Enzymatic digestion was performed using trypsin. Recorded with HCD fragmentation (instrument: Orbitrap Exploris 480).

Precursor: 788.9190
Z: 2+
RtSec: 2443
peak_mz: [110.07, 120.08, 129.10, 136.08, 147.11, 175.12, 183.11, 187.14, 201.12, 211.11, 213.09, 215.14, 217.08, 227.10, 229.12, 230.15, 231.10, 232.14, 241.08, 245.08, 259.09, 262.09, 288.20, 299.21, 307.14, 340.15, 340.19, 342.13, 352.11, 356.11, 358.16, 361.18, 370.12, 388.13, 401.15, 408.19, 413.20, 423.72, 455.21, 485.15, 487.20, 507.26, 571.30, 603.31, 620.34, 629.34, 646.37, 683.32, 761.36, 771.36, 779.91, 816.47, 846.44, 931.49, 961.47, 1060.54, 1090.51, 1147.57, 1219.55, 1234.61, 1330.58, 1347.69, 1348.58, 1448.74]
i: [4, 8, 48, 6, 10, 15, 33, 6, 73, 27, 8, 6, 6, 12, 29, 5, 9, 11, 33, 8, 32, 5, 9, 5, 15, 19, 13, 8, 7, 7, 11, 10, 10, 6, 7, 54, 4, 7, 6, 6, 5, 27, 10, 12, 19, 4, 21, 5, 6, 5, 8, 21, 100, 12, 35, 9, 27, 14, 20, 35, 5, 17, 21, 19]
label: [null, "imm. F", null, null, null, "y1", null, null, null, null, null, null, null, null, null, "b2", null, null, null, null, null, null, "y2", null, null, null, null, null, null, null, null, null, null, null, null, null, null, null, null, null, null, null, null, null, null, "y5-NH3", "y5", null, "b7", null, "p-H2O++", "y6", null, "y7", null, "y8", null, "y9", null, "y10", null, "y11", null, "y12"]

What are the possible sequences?
KTISSEDK(ac)PFNLR, 90%

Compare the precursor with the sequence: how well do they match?
m/z calculated: 788.9201. Resulting error: -1.4 ppm.

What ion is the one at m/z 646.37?
m/z 646.37 corresponds to y5, i.e. the last 5 residues (PFNLR), charge 1+.

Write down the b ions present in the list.
b2 and b7.

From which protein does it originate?
Beta-conglycinin alpha subunit 1 (CG-3, P0DO16, Glycine max), residues 397 to 409 (shared; other genes: 11).